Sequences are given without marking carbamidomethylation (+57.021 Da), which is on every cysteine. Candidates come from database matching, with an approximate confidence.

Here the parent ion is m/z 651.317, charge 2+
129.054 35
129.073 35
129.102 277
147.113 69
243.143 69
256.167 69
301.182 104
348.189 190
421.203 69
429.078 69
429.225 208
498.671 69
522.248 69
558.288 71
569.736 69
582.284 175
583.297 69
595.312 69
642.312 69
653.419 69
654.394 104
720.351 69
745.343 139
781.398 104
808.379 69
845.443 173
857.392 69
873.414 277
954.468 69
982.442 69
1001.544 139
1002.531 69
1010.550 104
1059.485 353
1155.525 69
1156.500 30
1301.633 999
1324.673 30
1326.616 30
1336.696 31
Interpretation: GGKWQYSFSNK (99%)
Modifications: none
Elemental formula: C60H84N16O17
Calculated mass: 1300.6200 Da
Share of listed intensity explained: 60%
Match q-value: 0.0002
Order not fixed by the main ion series: G1-K3, S7-F8, S9-N10
Interpreted peaks: y1-18 (129.102) | y1 (147.113) | b3 (243.143) | y3 (348.189) | b4 (429.225) | y5 (582.284) | parent-18(2+) (642.312) | b6 (720.351) | y6 (745.343) | y7 (873.414) | y8 (1059.485) | b10 (1155.525) | parent (1301.633)

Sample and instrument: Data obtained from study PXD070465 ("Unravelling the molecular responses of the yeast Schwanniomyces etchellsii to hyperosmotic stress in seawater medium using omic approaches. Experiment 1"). The sample: organism: Schwanniomyces etchellsii; strain: CECT 11406; material: yeast cells. Protease: trypsin. Data were collected on TripleTOF 6600+.